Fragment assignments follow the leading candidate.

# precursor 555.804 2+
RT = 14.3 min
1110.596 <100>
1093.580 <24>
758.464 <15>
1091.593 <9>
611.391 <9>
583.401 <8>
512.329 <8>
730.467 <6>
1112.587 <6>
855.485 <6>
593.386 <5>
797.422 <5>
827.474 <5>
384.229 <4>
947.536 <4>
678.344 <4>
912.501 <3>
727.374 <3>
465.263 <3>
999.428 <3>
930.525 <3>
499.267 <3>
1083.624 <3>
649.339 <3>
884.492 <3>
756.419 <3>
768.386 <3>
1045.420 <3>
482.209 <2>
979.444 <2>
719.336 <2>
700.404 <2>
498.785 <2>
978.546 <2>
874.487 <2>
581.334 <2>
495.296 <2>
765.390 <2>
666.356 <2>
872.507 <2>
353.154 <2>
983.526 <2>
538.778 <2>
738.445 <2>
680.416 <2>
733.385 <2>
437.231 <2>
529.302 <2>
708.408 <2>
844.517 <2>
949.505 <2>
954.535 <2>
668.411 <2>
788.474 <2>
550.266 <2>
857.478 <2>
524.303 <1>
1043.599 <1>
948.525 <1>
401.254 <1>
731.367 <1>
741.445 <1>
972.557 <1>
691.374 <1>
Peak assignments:
| m/z | ion |
|---|---|
| 353.154 | y3 |
| 727.374 | y6 |
| 954.535 | y8 |
| 384.229 | b3 |
| 512.329 | b4 |
| 611.391 | b5 |
| 758.464 | b6 |
| 872.507 | b7 |
| 465.263 | b8 2+ |
| 482.209 | y4-H2O |
| 495.296 | b4-NH3 |
| 593.386 | b5-H2O |
| 741.445 | b6-NH3 |
| 855.485 | b7-NH3 |
| 912.501 | b8-NH3 |
| 583.401 | a5 |
| 730.467 | a6 |
| 844.517 | a7 |
| 1110.596 | parent |
Suggested sequence: RVQKVFNGY (0.99)
Matched intensity: 58%; Backbone bonds with an ion: 7 of 8; Organism: Homo sapiens; Stretches of unproven order: V2-Q3

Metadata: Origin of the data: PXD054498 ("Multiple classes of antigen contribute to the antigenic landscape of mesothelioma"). The sample analysed here came from Homo sapiens. The study maps the HLA class I immunopeptidome of mesothelioma to find candidate vaccine antigens such as cancer-testis antigens, endogenous retrovirus peptides and modified peptides. This deposit holds four pleural effusion cell samples, one per patient with epithelioid mesothelioma, each analysed once; there is no control group. The workflow contained no protease digestion step. Instrument of acquisition: Bruker Daltonics timsTOF series.